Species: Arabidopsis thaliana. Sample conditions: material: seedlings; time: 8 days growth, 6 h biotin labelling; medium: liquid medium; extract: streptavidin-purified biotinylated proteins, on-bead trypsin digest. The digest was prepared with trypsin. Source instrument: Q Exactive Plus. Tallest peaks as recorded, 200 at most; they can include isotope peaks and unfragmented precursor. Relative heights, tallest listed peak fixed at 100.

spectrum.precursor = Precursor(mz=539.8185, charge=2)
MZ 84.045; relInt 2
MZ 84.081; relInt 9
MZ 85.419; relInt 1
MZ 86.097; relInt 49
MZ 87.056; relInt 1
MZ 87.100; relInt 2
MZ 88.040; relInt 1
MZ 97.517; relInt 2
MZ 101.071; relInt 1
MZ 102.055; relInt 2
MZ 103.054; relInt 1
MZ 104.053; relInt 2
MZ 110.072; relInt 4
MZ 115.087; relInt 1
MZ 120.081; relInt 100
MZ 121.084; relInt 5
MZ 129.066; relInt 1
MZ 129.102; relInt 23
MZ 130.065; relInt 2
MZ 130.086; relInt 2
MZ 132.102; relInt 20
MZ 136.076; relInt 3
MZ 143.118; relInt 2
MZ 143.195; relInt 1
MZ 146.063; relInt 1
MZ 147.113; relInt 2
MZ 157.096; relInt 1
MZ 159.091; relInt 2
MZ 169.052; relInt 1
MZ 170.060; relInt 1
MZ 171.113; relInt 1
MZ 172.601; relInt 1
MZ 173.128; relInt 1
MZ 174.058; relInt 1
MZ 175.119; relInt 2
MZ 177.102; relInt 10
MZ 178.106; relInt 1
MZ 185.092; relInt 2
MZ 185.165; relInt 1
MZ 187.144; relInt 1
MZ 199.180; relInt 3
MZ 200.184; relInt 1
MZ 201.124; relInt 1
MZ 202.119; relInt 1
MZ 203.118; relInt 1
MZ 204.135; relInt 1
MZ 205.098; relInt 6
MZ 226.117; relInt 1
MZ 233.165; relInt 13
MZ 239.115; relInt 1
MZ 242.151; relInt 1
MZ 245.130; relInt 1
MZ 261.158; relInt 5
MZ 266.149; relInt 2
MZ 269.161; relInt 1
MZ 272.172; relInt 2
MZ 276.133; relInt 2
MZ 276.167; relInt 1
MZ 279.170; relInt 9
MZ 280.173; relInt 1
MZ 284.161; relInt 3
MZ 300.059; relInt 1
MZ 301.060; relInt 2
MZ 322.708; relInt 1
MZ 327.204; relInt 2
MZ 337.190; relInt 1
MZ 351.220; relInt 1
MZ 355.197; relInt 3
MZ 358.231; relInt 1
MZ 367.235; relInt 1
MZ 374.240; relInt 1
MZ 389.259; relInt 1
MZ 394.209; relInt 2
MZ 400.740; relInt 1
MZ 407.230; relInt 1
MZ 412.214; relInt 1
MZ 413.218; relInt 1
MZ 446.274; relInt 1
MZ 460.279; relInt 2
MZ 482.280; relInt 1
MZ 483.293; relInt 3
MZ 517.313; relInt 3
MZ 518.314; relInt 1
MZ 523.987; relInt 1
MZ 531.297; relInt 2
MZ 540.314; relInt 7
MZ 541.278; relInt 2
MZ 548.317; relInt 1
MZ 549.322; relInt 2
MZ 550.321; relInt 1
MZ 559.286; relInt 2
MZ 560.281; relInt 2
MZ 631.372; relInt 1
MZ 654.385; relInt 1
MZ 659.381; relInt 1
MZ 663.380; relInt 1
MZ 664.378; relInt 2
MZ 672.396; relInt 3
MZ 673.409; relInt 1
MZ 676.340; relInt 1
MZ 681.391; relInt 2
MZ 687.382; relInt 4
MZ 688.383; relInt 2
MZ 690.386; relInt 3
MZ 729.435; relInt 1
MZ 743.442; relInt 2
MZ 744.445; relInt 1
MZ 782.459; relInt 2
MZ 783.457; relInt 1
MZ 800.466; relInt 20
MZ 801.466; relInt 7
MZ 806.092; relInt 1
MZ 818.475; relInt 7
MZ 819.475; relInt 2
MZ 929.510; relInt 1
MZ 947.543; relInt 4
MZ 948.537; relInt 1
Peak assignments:
132.102: y1+ +L
279.170: y2+ +F
407.230: y4+ +AG
690.386: y7+ +PSV
818.475: y8+ +K
261.158: b2+ +FL
389.259: b3+ +K
672.396: b6+ +PSV
743.442: b7+ +A
800.466: b8+ +G
400.740: b8++
947.543: b9+ +F
654.385: b6-H2O+
782.459: b8-H2O+
929.510: b9-H2O+
233.165: a2+
531.297: parent-NH3++
101.071: AG-CO internal
129.066: AG internal
143.118: VA-CO internal
157.096: PS-CO internal
171.113: VA internal
177.102: GF-CO internal
185.092: PS internal
205.098: GF internal
266.149: PSV-H2O internal
276.133: AGF internal
284.161: PSV internal
355.197: PSVA internal
559.286: PSVAGF internal
84.081: K-NH3 immonium
86.097: L/I immonium
120.081: F immonium
87.100: L/I immonium isotope
121.084: F immonium isotope
178.106: GF-CO internal isotope
280.173: y2+ isotope
744.445: b7+ isotope
783.457: b8-H2O+ isotope
801.466: b8+ isotope
819.475: y8+ isotope
Hits:
* FLKPSVAGFL (98%)
Modifications: none | Calculated mass: 1077.6223 Da | Error: +0.2 ppm | Matched intensity: 70% | Precursor neutral mass: 1077.622 Da | Specificity: one end was not made by the enzyme | Residues the ladder does not order: F1-L2, P4-V6